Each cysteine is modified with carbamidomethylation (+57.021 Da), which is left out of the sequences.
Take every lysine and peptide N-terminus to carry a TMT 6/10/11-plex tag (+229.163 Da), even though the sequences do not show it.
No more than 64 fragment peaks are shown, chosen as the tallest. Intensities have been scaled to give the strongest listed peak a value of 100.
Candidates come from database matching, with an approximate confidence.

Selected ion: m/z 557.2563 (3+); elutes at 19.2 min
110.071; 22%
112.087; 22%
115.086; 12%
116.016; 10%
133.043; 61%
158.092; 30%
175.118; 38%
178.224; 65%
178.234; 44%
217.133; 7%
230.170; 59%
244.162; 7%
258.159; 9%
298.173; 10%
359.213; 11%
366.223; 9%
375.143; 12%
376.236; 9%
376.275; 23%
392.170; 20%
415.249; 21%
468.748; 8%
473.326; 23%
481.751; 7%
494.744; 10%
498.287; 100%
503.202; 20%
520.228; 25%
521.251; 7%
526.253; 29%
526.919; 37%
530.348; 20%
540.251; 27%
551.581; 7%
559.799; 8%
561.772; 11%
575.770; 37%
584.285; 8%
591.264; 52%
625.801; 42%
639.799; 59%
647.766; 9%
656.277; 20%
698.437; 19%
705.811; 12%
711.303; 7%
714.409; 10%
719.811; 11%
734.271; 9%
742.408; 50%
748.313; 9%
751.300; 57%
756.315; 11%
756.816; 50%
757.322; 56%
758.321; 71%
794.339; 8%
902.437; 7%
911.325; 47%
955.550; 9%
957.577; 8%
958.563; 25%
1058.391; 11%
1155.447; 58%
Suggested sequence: ERPFCCAQCGR (confidence 99%)
PTMs: only the fixed ones
Chemical formula: C64[13C]4H109N22[15N]O20S3
Calculated monoisotopic mass: 1668.7486 Da
Precursor error: -0.9 ppm
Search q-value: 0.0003
Taxon: Rattus norvegicus
Neutral mass: 1668.747 Da
Annotated peaks:
- 175.12: y_1+ +R
- 392.17: y_3+ +CG
- 520.23: y_4+ +Q
- 591.26: y_5+ +A
- 751.30: y_6+ +C
- 911.33: y_7+ +C
- 1058.39: y_8+ +F
- 1155.45: y_9+ +P
- 656.28: y_10++ +R
- 359.21: b_1+ +E
- 258.16: b_2++ +R
- 540.25: b_6++
- 575.77: b_7++ +A
- 639.80: b_8++ +Q
- 719.81: b_9++ +C
- 158.09: y_1-NH3+
- 375.14: y_3-NH3+
- 503.20: y_4-NH3+
- 734.27: y_6-NH3+
- 647.77: y_10-NH3++
- 498.29: b_2-NH3+
- 298.17: b_3-NH3++
- 742.41: b_4-NH3+
- 902.44: b_5-NH3+
- 711.30: b_9-NH3++
- 551.58: precursor-NH3+++
- 112.09: imm R-NH3
- 133.04: imm C(cam)
- 230.17: intact tag

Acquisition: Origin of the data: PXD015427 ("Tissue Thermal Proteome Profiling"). The sample originates from Rattus norvegicus. Cleavage enzyme: trypsin. MS instrument: Q Exactive | fragmentation: HCD.